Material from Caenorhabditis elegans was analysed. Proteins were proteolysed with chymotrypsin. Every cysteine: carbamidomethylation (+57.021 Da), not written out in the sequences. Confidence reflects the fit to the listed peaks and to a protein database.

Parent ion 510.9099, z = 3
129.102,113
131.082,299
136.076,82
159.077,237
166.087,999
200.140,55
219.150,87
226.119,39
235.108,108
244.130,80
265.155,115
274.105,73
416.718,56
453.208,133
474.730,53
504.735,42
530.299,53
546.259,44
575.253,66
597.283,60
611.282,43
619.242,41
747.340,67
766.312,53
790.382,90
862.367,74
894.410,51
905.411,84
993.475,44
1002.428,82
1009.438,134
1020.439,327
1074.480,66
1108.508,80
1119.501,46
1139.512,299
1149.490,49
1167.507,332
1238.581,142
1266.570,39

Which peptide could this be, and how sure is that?
SADKKMEDDFVVF
Assignment confidence: firm, 99%

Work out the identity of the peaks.
166.087 = y1, 1167.507 = b10, 1020.439 = b9, 131.082 = a2, 1139.512 = a10, 159.077 = b2, 1238.581 = a11, 453.208 = b8^2+, 265.155 = y2, 790.382 = b7, 905.411 = b8, 1002.428 = b9-H2O, 244.130 = int. DK, 274.105 = b3, 575.253 = b10-H2O^2+, 530.299 = b5, 1149.490 = b10-H2O, 1266.570 = b11

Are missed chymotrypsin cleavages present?
Total missed: 1 (after F10).